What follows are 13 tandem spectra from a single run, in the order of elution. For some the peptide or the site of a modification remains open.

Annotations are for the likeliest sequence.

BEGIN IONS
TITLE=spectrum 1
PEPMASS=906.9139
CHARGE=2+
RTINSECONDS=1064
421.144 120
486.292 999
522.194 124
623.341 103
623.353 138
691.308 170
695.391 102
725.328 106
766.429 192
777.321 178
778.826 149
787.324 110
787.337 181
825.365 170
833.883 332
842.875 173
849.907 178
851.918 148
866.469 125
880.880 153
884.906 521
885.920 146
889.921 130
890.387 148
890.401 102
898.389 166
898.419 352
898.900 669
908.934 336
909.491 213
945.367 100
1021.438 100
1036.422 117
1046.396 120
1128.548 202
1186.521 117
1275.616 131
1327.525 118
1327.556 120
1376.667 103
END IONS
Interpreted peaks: 421.144 (b4-NH3+) | 486.292 (y4+) | 522.194 (b5-NH3+) | 623.353 (y5+) | 777.321 (b14++) | 787.337 (b7+) | 825.365 (b15-NH3++) | 833.883 (b15++) | 849.907 (y15++) | 866.469 (y8+) | 898.419 (prec-NH3++) | 1327.556 (b12+)
Proposed peptide: NHGETFTC[+57.0215]TAAHPELK - 0.85; else other - 0.15
Chemical formula: C77H117N23O26S
Calculated monoisotopic mass: 1811.8261 Da
Backbone bonds with an ion: 7 of 15
Observed mass: 1811.813 Da
Cleavage: one end was not made by the enzyme
Stretches of unproven order: H2-T7, T9-A11, P13-E14

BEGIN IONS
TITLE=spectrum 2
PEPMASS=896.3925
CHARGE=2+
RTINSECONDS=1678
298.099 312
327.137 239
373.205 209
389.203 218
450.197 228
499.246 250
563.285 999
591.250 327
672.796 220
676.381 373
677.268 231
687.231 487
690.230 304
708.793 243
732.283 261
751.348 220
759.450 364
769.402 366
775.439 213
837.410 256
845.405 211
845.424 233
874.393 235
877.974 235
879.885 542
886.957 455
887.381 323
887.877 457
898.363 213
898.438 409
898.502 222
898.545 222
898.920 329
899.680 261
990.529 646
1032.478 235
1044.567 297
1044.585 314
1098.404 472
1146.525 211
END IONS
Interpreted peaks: 298.099 (b2+) | 450.197 (y4+) | 563.285 (y5+) | 676.381 (y6+) | 687.231 (b5+) | 775.439 (y7+) | 887.381 (prec-H2O++) | 887.877 (prec-NH3++) | 990.529 (y10+) | 1098.404 (b10-H2O+)
Proposed peptide: C[+57.0215]HTC[+57.0215]QN[+0.9840]GGTVILMDGK - 0.85; else other - 0.15
Chemical formula: C71H118N22O26S3
Calculated monoisotopic mass: 1790.7750 Da
Backbone bonds with an ion: 7 of 15
Observed mass: 1790.770 Da
Stretches of unproven order: C1-H2, T3-Q5, G7-T9, M13-K16

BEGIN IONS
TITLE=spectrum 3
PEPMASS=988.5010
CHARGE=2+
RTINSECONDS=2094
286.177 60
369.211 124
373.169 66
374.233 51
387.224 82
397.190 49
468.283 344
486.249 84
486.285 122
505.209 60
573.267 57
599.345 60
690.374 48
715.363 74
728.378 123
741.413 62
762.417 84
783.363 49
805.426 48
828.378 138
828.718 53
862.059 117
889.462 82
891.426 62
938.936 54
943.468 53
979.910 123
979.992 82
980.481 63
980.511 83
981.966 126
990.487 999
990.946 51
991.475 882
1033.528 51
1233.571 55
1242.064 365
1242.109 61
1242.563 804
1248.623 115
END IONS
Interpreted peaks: 373.169 (b4+) | 486.249 (b5+) | 599.345 (b6+) | 690.374 (y7+) | 728.378 (b7+) | 889.462 (y9+) | 943.468 (b9+) | 979.992 (prec-NH3++) | 1033.528 (y11+) | 1248.623 (y13+)
Proposed peptide: TAAELLQ[+0.9840]SQGSQAGGSQTLK - 0.80; else other - 0.20
Observed mass: 1974.987 Da

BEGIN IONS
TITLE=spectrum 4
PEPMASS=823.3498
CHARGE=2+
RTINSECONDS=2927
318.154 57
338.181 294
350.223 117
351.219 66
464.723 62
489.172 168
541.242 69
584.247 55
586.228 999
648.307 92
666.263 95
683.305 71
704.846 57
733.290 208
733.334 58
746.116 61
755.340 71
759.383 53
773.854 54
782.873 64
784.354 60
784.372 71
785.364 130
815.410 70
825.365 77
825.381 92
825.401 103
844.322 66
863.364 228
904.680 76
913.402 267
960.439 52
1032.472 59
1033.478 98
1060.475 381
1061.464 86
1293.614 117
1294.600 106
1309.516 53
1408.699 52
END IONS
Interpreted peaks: 318.154 (b3-H2O+) | 338.181 (y2+) | 489.172 (y3+) | 586.228 (y4+) | 733.290 (y5+) | 784.354 (b7+) | 844.322 (y6-H2O+) | 913.402 (b8+) | 1032.472 (a9+) | 1060.475 (b9+)
Proposed peptide: TPHGDYIEFPC[+47.9847]YR - 0.40; else other - 0.60
Observed mass: 1644.685 Da

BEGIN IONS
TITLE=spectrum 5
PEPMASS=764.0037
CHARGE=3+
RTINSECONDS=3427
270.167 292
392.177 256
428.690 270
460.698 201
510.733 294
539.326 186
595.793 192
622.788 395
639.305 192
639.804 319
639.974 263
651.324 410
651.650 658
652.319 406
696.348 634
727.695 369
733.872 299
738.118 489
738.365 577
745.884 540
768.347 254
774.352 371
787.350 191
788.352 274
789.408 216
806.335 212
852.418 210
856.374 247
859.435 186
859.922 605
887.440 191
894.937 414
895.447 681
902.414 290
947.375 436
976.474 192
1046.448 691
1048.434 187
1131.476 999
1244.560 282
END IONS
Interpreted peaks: 622.788 (y10++) | 774.352 (y6+) | 787.350 (b6+) | 902.414 (y7+) | 947.375 (b7+) | 1046.448 (b8+) | 1131.476 (y9+) | 1244.560 (y10+)
Proposed peptide: SWHNVYC[+57.0215]VINN[+0.9840]QEMGFYK - 0.50; else SWHNVYC[+57.0215]VIN[+0.9840]NQEMGFYK - 0.35; else other - 0.15
Too few site-determining ions to place the modification firmly.
Observed mass: 2288.989 Da

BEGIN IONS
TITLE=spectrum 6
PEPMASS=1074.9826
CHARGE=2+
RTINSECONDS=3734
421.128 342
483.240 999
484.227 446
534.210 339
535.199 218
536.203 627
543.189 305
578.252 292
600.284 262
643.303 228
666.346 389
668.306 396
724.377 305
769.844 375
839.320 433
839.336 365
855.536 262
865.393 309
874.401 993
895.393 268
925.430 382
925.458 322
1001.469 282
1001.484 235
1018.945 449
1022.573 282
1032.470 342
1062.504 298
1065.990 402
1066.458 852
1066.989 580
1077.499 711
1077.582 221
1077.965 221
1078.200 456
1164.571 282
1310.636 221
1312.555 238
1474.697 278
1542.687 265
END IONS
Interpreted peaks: 483.240 (y4+) | 534.210 (b4+) | 724.377 (y6+) | 769.844 (b13++) | 839.336 (b7+) | 865.393 (y15-NH3++) | 925.458 (y8+) | 1062.504 (y9+) | 1065.990 (prec-H2O++) | 1066.458 (prec-NH3++) | 1310.636 (y11+)
Proposed peptide: IC[+57.0215]EMAAYFTHSNLQPVHM - 0.70; else other - 0.30
Observed mass: 2147.951 Da

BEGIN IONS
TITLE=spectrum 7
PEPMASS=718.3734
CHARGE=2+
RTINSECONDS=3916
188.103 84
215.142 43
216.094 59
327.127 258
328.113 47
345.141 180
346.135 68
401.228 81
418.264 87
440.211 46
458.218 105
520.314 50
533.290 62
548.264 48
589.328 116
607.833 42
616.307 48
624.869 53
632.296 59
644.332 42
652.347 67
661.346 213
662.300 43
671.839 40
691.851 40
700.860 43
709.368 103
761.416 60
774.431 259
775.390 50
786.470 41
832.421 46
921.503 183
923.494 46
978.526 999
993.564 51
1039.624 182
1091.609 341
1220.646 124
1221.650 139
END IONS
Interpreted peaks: 188.103 (a2+) | 216.094 (b2+) | 327.127 (b3-H2O+) | 328.113 (b3-NH3+) | 345.141 (b3+) | 418.264 (y4+) | 440.211 (b4-H2O+) | 458.218 (b4+) | 533.290 (y5+) | 644.332 (y6-NH3+) | 652.347 (y12-H2O++) | 661.346 (y6+) | 662.300 (b6+) | 709.368 (prec-H2O++) | 774.431 (y7+) | 775.390 (b7+) | 921.503 (y8+) | 978.526 (y9+) | 1091.609 (y10+) | 1220.646 (y11+) | 1221.650 (y11+ 13C)
Proposed peptide: NTEIGFLQDALSK - 0.99
Chemical formula: C63H102N16O22
Calculated monoisotopic mass: 1434.7355 Da
Backbone bonds with an ion: 8 of 12
Observed mass: 1434.732 Da
Stretches of unproven order: N1-T2, A10-K13

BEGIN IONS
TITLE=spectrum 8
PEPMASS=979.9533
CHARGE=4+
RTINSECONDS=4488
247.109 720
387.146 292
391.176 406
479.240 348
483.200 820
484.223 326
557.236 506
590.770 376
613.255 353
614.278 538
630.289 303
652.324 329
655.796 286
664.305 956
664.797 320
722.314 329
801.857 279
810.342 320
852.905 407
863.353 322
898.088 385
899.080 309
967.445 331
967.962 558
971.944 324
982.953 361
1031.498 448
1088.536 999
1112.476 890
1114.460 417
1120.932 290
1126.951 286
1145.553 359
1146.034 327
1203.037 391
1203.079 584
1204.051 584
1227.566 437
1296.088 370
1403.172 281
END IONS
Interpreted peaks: 391.176 (b4-NH3+) | 479.240 (b5+) | 483.200 (b9++) | 722.314 (b7+) | 810.342 (y6-NH3+) | 898.088 (y22+++) | 967.962 (y16++) | 982.953 (b17-H2O++) | 1088.536 (y18++) | 1112.476 (b10+) | 1146.034 (y19++) | 1203.079 (y20++) | 1296.088 (y21++) | 1403.172 (y23++)
Proposed peptide: AQAHAENNEFITWNDIQAC[+57.0215]VDHVN[+0.9840]LVVQEEHER - 0.70; else AQAHAENNEFITWNDIQAC[+57.0215]VDHVNLVVQ[+0.9840]EEHER - 0.10; else AQAHAENNEFITWN[+0.9840]DIQAC[+57.0215]VDHVNLVVQEEHER - 0.05; else other - 0.15
Too few site-determining ions to place the modification firmly.
Observed mass: 3915.784 Da

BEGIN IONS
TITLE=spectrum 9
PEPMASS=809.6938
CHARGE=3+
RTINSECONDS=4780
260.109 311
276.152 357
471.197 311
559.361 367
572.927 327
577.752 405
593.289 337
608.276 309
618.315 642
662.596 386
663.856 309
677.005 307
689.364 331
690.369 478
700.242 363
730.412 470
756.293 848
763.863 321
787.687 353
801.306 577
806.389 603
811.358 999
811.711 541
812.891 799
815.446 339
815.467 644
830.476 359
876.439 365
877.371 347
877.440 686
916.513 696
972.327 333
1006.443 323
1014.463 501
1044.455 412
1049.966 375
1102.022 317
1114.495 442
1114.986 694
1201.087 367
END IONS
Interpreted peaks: 276.152 (y2+) | 730.412 (y6+) | 916.513 (y8+) | 1014.463 (y18++) | 1049.966 (y19++) | 1114.495 (y20++)
Proposed peptide: AQEAC[+57.0215]GPLEMDSALSVVQNLEK, carrying a calcium ion in place of two protons (+37.947 Da) at an undetermined site - 0.40; else other - 0.60
Observed mass: 2426.060 Da

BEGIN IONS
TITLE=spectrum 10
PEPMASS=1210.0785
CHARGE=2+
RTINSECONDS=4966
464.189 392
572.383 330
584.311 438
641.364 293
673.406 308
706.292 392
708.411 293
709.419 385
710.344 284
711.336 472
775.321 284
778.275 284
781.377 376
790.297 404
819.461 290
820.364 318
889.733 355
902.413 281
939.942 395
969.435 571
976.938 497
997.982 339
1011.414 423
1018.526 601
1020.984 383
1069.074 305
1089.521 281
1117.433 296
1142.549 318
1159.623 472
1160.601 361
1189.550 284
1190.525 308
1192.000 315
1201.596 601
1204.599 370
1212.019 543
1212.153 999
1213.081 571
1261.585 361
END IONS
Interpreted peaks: 1142.549 (y12+) | 1201.596 (prec-NH3++)
Proposed peptide: PPPTGKM[+15.9949]PGAPETAPGDGAGASRQR - 0.35; else other - 0.65
Observed mass: 2418.142 Da

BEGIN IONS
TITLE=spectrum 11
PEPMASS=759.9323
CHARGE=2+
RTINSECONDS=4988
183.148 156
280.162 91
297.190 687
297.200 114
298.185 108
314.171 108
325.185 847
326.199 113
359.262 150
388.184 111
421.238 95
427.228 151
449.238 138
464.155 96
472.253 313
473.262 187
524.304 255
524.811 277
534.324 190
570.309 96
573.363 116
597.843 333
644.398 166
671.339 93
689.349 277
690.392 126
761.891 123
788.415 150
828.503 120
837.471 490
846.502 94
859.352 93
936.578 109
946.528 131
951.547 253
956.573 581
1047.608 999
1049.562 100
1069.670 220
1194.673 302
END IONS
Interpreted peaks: 297.190 (a3+) | 314.171 (int VDV) | 325.185 (b3+) | 359.262 (y3+) | 472.253 (b4+) | 524.304 (y9++) | 573.363 (y5+) | 597.843 (y10++) | 689.349 (int PITYVD) | 837.471 (y7+) | 1047.608 (y9+) | 1194.673 (y10+)
Proposed peptide: [+26.0157]-QGIFPITYVDVIK - 0.40; else other - 0.60
Observed mass: 1517.850 Da

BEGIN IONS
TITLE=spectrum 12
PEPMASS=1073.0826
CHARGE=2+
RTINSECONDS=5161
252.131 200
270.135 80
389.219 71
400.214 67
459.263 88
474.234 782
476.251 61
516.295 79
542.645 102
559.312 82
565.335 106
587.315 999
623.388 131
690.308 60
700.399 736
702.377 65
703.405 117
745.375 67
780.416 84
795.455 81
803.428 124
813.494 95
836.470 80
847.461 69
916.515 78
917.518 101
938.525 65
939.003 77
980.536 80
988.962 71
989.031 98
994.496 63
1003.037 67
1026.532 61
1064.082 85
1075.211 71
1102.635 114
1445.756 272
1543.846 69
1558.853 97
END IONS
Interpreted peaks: 252.131 (b3-H2O+) | 474.234 (b5+) | 565.335 (y5+) | 587.315 (b6+) | 700.399 (b7+) | 803.428 (y7+) | 813.494 (b8+) | 836.470 (y15++) | 847.461 (b16++) | 916.515 (y8+) | 938.525 (y17++) | 980.536 (y18-NH3++) | 989.031 (y18++) | 1064.082 (prec-H2O++) | 1102.635 (y10+) | 1445.756 (y13+) | 1558.853 (y14+)
Proposed peptide: [+26.0157]-AATFGLILDDVSLTHLTFGK - 0.90
Calculated monoisotopic mass: 2144.1518 Da
Backbone bonds with an ion: 11 of 19
Observed mass: 2144.151 Da
Stretches of unproven order: A1-A2, F4-G5, V11-S12, T14-H15, T17-K20

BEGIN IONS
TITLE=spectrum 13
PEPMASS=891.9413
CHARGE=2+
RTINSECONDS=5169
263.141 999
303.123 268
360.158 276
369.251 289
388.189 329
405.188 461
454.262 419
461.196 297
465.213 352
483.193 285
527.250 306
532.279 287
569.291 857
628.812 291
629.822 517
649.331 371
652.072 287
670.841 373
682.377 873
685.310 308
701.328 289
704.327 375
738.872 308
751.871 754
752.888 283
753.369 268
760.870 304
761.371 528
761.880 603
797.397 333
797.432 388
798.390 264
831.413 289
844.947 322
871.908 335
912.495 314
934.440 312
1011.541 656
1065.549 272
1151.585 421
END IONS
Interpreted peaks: 263.141 (y2+) | 454.262 (b5+) | 527.250 (y4+) | 569.291 (b6+) | 682.377 (b7+) | 685.310 (y6+) | 797.397 (b8+) | 1011.541 (b10+) | 1151.585 (b12-H2O+)
Proposed peptide: [+26.0157]-LGISGDIDLTSASYTMI - 0.85; else other - 0.15
Calculated monoisotopic mass: 1781.8757 Da
Backbone bonds with an ion: 8 of 16
Observed mass: 1781.868 Da
Stretches of unproven order: L1-G5, L9-T10, A12-S13, Y14-T15, M16-I17

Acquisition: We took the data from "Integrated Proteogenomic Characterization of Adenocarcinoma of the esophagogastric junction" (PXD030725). The sample was sourced from Homo sapiens. Sample conditions: material: esophagogastric junction tissue. Digestion protease: trypsin. Note that the instrument was autoflex.